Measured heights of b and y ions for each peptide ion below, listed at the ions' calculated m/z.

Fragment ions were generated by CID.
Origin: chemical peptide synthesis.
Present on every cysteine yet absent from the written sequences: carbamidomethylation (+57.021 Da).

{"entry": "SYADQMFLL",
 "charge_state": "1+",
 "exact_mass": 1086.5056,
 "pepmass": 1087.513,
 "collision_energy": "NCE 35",
 "peak_list": [[392.2544, 4, "y3"], [437.1667, 2, "b4"], [565.2253, 7, "b5"], [651.3535, 7, "y5"], [696.2657, 12, "b6"], [837.4175, 3, "y7"], [843.3342, 35, "b7"], [956.4182, 100, "b8"], [1000.4808, 2, "y8"]]}

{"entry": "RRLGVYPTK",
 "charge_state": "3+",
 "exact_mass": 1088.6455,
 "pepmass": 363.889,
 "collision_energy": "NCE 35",
 "peak_list": [[147.1128, 11, "y1"], [157.1084, 1, "b2++"], [173.1103, 1, "y3++"], [248.1605, 3, "y2"], [254.6419, 1, "y4++"], [291.6954, 4, "b5++"], [345.2133, 6, "y3"], [373.2270, 39, "b6++"], [421.7534, 11, "b7++"], [472.2773, 100, "b8++"], [508.2766, 2, "y4"]]}

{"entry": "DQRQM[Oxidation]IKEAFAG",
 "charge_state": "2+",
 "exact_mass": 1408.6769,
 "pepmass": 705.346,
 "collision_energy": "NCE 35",
 "peak_list": [[294.1448, 1, "y3"], [400.1939, 4, "b3"], [458.7371, 3, "b7++"], [494.2245, 4, "y5"], [523.2584, 7, "b8++"], [528.2525, 3, "b4"], [558.7770, 13, "b9++"], [583.8030, 2, "y10++"], [622.3195, 6, "y6"], [632.3112, 14, "b10++"], [647.8323, 100, "y11++"], [667.8297, 13, "b11++"], [675.2879, 10, "b5"], [788.3719, 32, "b6"], [916.4669, 10, "b7"], [1045.5095, 3, "b8"], [1116.5466, 3, "b9"]]}

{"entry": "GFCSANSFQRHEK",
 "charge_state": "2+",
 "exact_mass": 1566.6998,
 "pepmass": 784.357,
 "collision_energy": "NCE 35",
 "peak_list": [[276.1554, 7, "y2"], [365.1278, 7, "b3"], [413.2143, 13, "y3"], [452.1598, 4, "b4"], [523.1970, 4, "b5"], [558.7809, 7, "y9++"], [569.3154, 27, "y4"], [578.2537, 2, "b10++"], [602.2969, 9, "y10++"], [637.2399, 9, "b6"], [646.7831, 36, "b11++"], [682.3122, 42, "y11++"], [697.3740, 64, "y5"], [711.3044, 100, "b12++"], [724.2719, 4, "b7"], [755.8464, 13, "y12++"], [844.4424, 22, "y6"], [871.3403, 2, "b8"], [931.4744, 27, "y7"], [999.3989, 7, "b9"], [1045.5173, 31, "y8"], [1116.5544, 11, "y9"], [1155.5000, 38, "b10"], [1203.5865, 16, "y10"], [1292.5590, 27, "b11"], [1421.6016, 4, "b12"]]}

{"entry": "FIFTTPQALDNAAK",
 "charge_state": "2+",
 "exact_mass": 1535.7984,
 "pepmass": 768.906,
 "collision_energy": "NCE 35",
 "peak_list": [[261.1598, 4, "b2"], [403.2299, 3, "y4"], [408.2282, 5, "b3"], [464.2484, 4, "y9++"], [509.2758, 3, "b4"], [514.7722, 3, "y10++"], [518.2569, 6, "y5"], [565.2960, 3, "y11++"], [610.3235, 13, "b5"], [631.3409, 5, "y6"], [638.8303, 25, "y12++"], [695.3723, 3, "y13++"], [702.3781, 7, "y7"], [707.3763, 4, "b6"], [830.4366, 2, "y8"], [906.4720, 2, "b8"], [927.4894, 100, "y9"], [1019.5560, 4, "b9"], [1028.5371, 18, "y10"], [1129.5848, 15, "y11"], [1134.5830, 2, "b10"], [1276.6532, 12, "y12"], [1319.6631, 1, "b12"], [1390.7002, 1, "b13"]]}